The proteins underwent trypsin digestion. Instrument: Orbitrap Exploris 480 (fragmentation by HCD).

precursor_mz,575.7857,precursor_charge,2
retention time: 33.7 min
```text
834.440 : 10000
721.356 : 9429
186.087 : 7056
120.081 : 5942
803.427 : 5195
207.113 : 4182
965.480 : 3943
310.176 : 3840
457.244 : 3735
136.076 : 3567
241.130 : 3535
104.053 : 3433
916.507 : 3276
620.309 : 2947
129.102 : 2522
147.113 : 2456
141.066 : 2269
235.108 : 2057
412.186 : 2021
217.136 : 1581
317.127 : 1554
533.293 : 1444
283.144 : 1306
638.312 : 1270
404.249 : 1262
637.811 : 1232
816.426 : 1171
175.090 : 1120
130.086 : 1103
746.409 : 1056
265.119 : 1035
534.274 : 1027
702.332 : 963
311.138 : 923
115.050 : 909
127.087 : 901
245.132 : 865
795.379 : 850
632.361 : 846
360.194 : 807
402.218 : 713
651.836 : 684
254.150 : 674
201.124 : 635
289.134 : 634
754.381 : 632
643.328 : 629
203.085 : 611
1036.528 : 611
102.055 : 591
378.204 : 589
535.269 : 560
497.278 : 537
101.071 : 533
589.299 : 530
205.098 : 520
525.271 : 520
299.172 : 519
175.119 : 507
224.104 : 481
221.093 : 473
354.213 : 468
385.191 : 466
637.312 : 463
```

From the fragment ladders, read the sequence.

Since the precursor at m/z 575.7857 has charge 2+, its neutral mass is 1149.557 Da.

y series (read from the C-terminus; start 19.018, water plus a proton):
y1 147.113: +128.095 = K
y2 310.176: +163.063 = Y
y3 457.244: +147.068 = F
y4 620.309: +163.065 = Y
y5 721.356: +101.047 = T
y6 834.440: +113.084 = L/I
y7 965.480: +131.040 = M
MH+ exceeds the last y ion by 185.08, corresponding to maybe A + N, or G + Q; order not shown

Take a proton (1.007) as the start and read the b series from the N-terminus:
b(n) 115.050: +114.043 = a mass that would fit N, or G + G
b(n) 186.087: +71.037 = A
b(n) 317.127: +131.040 = M

Partial sequence: <114.043>AMLTYFYK. Any L could be I.

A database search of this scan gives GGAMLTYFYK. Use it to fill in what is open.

GG accounts for the 114.043 gap (calc. 114.043).
Calculated mass 1149.553 Da; observed 1149.557 Da.

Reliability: 99%
Fragment matches: 147.113 (y1), 310.176 (y2), 457.244 (y3), 620.309 (y4), 721.356 (y5), 834.440 (y6), 965.480 (y7), 115.050 (b2), 186.087 (b3), 317.127 (b4), 129.102 (y1-H2O), 130.086 (y1-NH3), 816.426 (y6-H2O), 289.134 (a4), 175.090 (int AM-CO), 203.085 (int AM), 217.136 (int ML-CO), 245.132 (int ML), 265.119 (int TY), 283.144 (int YF-CO), 311.138 (int YF), 360.194 (int LTY-H2O), 378.204 (int LTY), 412.186 (int TYF), 525.271 (int LTYF), 104.053 (immonium M), 120.081 (immonium F), 136.076 (immonium Y)